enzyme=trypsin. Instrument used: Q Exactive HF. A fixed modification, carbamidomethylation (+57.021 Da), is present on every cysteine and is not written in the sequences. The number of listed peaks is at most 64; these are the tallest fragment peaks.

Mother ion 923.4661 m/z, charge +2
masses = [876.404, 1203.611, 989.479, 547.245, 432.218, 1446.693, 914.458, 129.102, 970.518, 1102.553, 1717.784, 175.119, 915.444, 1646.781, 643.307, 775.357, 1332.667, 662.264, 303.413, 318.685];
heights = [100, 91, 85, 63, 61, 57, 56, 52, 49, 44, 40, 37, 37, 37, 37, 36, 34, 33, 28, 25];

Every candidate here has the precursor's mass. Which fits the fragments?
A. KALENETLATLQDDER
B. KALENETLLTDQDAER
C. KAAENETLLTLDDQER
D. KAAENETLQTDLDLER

KAAENETLLTLDDQER (C).

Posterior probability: 99%
Marked peaks:
y1 175.119
y3 432.218
y4 547.245
b6 643.307
y5 662.264
y6 775.357
y7 876.404
parent-18^2 914.458
b9 970.518
y8 989.479
y9 1102.553
y10 1203.611
y11 1332.667
y12 1446.693
y14 1646.781